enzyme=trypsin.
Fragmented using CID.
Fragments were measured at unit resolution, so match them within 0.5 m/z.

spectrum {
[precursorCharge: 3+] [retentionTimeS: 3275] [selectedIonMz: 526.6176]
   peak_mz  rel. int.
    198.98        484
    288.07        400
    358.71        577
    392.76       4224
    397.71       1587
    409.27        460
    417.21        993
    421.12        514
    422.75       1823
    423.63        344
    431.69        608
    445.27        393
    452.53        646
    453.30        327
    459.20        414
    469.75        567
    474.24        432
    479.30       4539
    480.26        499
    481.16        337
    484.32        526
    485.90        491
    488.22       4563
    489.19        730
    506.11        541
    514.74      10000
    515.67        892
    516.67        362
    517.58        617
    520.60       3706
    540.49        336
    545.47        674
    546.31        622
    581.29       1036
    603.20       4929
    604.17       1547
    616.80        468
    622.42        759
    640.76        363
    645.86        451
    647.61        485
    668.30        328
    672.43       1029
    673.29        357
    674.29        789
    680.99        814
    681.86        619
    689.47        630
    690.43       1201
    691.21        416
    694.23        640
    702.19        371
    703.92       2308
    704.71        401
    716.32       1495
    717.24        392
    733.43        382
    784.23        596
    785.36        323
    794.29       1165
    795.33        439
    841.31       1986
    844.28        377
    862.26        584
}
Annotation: y2 288.07 | y5 603.20 | y6 716.32 | y7^2 409.27 | y10^2 581.29 | b4 417.21 | b6 674.29 | b8 862.26 | b9^2 488.22 | b8-H2O^2 422.75 | b9-H2O^2 479.30 | prec-H2O^3 520.60 | y5 M+1 604.17 | y6 M+1 717.24
Top candidate: GLMN(+0.98)RTSTLSQ(+0.98)VLR, probability 75%
Measured neutral mass: 1576.831 Da